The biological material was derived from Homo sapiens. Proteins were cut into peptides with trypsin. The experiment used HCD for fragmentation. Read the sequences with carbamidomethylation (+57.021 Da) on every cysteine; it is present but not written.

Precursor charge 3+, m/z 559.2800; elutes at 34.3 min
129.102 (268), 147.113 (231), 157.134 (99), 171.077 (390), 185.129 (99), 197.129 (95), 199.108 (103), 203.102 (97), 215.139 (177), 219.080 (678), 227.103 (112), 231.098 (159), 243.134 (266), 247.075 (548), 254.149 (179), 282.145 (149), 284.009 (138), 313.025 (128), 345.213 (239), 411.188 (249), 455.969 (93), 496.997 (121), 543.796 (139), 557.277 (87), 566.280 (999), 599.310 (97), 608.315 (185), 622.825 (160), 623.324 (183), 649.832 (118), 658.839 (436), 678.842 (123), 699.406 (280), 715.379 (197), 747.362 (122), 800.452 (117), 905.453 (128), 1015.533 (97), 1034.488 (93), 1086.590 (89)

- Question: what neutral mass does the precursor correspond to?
  From (m/z − 1.00728) × 3 we get 1674.818 Da.

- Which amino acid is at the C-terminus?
  Lysine (K)

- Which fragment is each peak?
  147.113 -> y1 | 345.213 -> y3 | 699.406 -> y6 | 800.452 -> y7 | 1015.533 -> y9 | 1086.590 -> y10 | 543.796 -> y10^2+ | 608.315 -> y11^2+ | 658.839 -> y12^2+ | 715.379 -> y13^2+ | 247.075 -> b2 | 129.102 -> y1-H2O | 599.310 -> y11-H2O^2+ | 649.832 -> y12-H2O^2+ | 219.080 -> a2 | 197.129 -> internal IT-H2O | 199.108 -> internal TP | 203.102 -> internal TE-CO | 215.139 -> internal IT | 227.103 -> internal EP | 231.098 -> internal TE

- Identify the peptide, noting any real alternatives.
    DMITEASQTPKEPTK | 0.99